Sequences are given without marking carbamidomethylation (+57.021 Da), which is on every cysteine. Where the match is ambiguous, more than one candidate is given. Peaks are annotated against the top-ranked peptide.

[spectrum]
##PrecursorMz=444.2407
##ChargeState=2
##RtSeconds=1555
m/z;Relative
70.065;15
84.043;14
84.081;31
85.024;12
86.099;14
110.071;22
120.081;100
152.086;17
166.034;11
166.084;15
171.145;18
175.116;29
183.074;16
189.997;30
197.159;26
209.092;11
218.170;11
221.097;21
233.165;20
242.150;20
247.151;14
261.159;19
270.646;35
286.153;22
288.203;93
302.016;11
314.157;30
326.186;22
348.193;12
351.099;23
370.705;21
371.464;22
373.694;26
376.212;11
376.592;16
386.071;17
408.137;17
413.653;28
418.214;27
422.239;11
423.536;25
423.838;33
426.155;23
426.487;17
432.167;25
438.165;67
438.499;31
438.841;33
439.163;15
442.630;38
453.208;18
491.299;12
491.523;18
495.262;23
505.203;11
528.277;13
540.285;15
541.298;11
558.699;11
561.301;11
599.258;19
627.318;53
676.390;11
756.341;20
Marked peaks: 175.116 y_1+, 288.203 y_2+, 540.285 y_4+, 270.646 y_4++, 627.318 y_5+, 370.705 y_6++, 261.159 b_2+, 348.193 b_3+, 233.165 a_2+, 453.208 int(LSHD), 110.071 imm. H, 120.081 imm. F
Suggested sequence: FLSHDIR
P(correct): 95%
Modified residues: none | Molecular formula: C40H62N12O11 | Precursor error: +0.8 ppm | Explained intensity: 29% | Cleavages seen: 5 of 6 | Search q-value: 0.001 | From protein: tRNA (pseudouridine(54)-N(1))-methyltransferase (trmY, I3R6B4) | Protein's organism: Haloferax mediterranei | Cleavage: one end was not made by the enzyme

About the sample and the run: Species: Haloferax mediterranei ATCC 33500. The sample: strain: R-4 (ATCC 33500); material: membrane fraction (detergent micelles); genotype: wild type; treatment: anaerobic with 50 mM nitrate (denitrifying); time: 6 days anaerobic incubation; medium: 20% salt water with 0.5% yeast extract; extract: Triton X-100 solubilised membrane proteins; method: reversed-phase peptide LC, positive ESI QTOF, Auto MS/MS. Proteins were proteolysed with trypsin. MS/MS fragmentation: CID.